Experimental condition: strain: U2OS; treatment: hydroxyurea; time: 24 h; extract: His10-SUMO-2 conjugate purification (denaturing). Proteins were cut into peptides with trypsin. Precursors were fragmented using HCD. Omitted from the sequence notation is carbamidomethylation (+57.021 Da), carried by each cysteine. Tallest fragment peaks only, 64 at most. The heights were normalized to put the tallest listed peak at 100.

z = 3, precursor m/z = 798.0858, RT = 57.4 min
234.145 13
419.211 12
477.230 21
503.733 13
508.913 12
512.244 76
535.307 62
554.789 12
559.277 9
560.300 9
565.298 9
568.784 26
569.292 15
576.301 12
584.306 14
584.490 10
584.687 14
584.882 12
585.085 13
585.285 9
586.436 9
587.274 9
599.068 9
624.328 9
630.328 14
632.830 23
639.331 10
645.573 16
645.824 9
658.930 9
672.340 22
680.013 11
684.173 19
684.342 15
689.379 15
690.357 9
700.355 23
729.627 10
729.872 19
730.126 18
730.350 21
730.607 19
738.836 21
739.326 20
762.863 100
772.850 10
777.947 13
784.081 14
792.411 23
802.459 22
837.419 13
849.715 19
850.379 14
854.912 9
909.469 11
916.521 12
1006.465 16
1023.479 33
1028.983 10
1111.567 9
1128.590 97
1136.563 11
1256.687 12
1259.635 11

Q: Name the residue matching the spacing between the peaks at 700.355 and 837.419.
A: The residue mass of histidine (H) is 137.059, which matches the gap of 137.064.

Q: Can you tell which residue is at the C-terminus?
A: The residue is lysine (K).

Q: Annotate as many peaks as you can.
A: 1128.590 is y10, 512.244 is b8^2, 1023.479 is b8, 568.784 is b9^2, 632.830 is b10^2, 700.355 is b5, 792.411 is parent-NH3^3, 802.459 is y7, 730.350 is b12-NH3^2, 477.230 is y4, 729.872 is b12-H2O^2, 1006.465 is b8-NH3, 689.379 is y6, 837.419 is b6, 234.145 is y2, 503.733 is b8-NH3^2, 916.521 is y8, 1256.687 is y11, 576.301 is y5, 419.211 is b6^2, 1136.563 is b9, 1111.567 is y10-NH3, 587.274 is b4, 559.277 is y5-NH3

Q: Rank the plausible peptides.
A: [+43.0058]-RCNILHADIKPDNILVNESK [0.99]

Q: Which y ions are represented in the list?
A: y2, y4, y5, y6, y7, y8, y10 and y11.

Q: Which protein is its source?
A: Serine/threonine-protein kinase PRP4 homolog (PRP4K, Q13523), residues 808 to 827.